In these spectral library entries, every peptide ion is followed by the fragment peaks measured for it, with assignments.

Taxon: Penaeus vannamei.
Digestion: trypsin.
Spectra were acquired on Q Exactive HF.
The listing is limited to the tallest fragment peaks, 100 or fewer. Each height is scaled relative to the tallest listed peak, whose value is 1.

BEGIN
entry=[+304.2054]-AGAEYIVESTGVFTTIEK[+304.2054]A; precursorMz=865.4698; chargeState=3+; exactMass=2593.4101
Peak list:
1657.797 | 0.071
1656.784 | 0.059
1481.771 | 0.070 b12
1382.705 | 0.078 b11
1364.711 | 0.073 b11-H2O
1332.769 | 0.082
1269.746 | 0.093 y9
1224.623 | 0.063
1206.621 | 0.065 b9-H2O
1145.596 | 0.073
1137.609 | 0.291 b8
1129.548 | 0.084
1125.574 | 0.056
1113.647 | 0.362 y7
1104.655 | 0.142
1024.589 | 0.061
1015.505 | 0.254
1012.487 | 0.075
1008.566 | 0.460 b7
966.576 | 0.332 y6
936.567 | 0.721
909.497 | 1.000 b6
908.498 | 0.093
881.500 | 0.060 a6
828.902 | 0.147
823.481 | 0.812
796.413 | 0.790 b5
776.474 | 0.059
764.479 | 0.301 y4
703.404 | 0.097
694.440 | 0.202
682.853 | 0.435
673.852 | 0.089
654.339 | 0.060
651.396 | 0.512 y3
645.336 | 0.171
633.351 | 0.378 b4
630.798 | 0.124
613.324 | 0.072
603.819 | 0.066
588.371 | 0.500
569.306 | 0.259
562.354 | 0.085
531.374 | 0.470
522.353 | 0.400 y2
508.257 | 0.178
504.786 | 0.568
504.307 | 0.119 b3
503.381 | 0.065
499.750 | 0.105
468.786 | 0.062
455.252 | 0.563
451.313 | 0.397
418.290 | 0.666
412.241 | 0.055
407.719 | 0.118
406.196 | 0.088 internal-EYI
398.710 | 0.235
397.208 | 0.479
390.292 | 0.074
388.281 | 0.075
376.247 | 0.149 b1
357.140 | 0.061
352.201 | 0.069
332.160 | 0.069
322.188 | 0.088
314.149 | 0.061
305.207 | 0.336
298.138 | 0.098
294.689 | 0.122
293.113 | 0.114
282.181 | 0.108
282.109 | 0.082
277.155 | 0.071
229.119 | 0.226
228.097 | 0.094
223.201 | 0.083
221.194 | 0.231
219.192 | 0.327
205.190 | 0.095
203.183 | 0.325
201.182 | 0.387
185.092 | 0.081
171.076 | 0.091
169.097 | 0.180
163.111 | 0.057
159.104 | 0.073
159.090 | 0.070
149.116 | 0.089
147.110 | 0.227
145.110 | 0.059
145.099 | 0.186
143.099 | 0.146
141.092 | 0.236
139.086 | 0.101
136.076 | 0.382 immonium Y
129.102 | 0.063
110.071 | 0.106
104.053 | 0.097
102.055 | 0.111 immonium E
END
How sure: 0.99

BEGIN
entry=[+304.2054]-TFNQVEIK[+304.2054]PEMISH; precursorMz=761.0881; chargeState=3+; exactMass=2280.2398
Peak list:
1304.666 | 0.090
1303.643 | 0.119
1145.620 | 0.061 y7
1142.481 | 0.054
1136.620 | 0.068 b7
1060.544 | 0.083
1042.502 | 0.058
1032.538 | 1.000
1023.535 | 0.153 b6
1004.534 | 0.262
980.485 | 0.063
973.986 | 0.650
973.491 | 0.253
965.989 | 0.907
965.492 | 0.267
963.525 | 0.073 b11^2
959.479 | 0.049
943.443 | 0.052
927.432 | 0.070
922.445 | 0.277
909.894 | 0.050
898.507 | 0.058
898.016 | 0.110 b10^2
894.490 | 0.068 b5
880.438 | 0.308
852.422 | 0.061
846.466 | 0.097
840.365 | 0.062
839.407 | 0.073
795.429 | 0.144 b4
784.962 | 0.257 b8^2
759.428 | 0.063
758.878 | 0.057
713.328 | 0.162 y6
706.849 | 0.052
702.409 | 0.050
693.030 | 0.178
692.702 | 0.079
688.694 | 0.350
667.368 | 0.096 b3
634.318 | 0.065
589.330 | 0.157
553.324 | 0.071 b2
487.236 | 0.054 y4
460.229 | 0.071
451.313 | 0.141
440.272 | 0.066
418.292 | 0.064
406.257 | 0.100 b1
398.214 | 0.053
387.271 | 0.415
362.228 | 0.103
358.144 | 0.096
356.191 | 0.068 y3
336.219 | 0.057
334.188 | 0.048
323.216 | 0.363
305.208 | 0.160
300.121 | 0.057
276.165 | 0.052
256.144 | 0.051
255.084 | 0.060
253.078 | 0.306
243.108 | 0.396 y2
239.112 | 0.060
234.197 | 0.081
227.101 | 0.095
225.098 | 0.178 y2-H2O
221.194 | 0.303
219.192 | 0.252
203.183 | 0.292
201.181 | 0.304
190.117 | 0.469
189.114 | 0.244
188.103 | 0.070
175.119 | 0.405
172.107 | 0.270
171.102 | 0.123
171.076 | 0.049
169.133 | 0.058
163.110 | 0.107
160.088 | 0.879
159.104 | 0.072
159.091 | 0.069
157.097 | 0.058
156.076 | 0.625 y1
149.116 | 0.060
147.110 | 0.148
146.072 | 0.112
145.110 | 0.049
145.099 | 0.158
143.110 | 0.048
143.100 | 0.096
141.093 | 0.137
136.076 | 0.152
125.070 | 0.051
110.071 | 0.601 immonium H
104.053 | 0.070 immonium M
102.055 | 0.048 immonium E
101.071 | 0.060 immonium Q
END
How sure: 0.99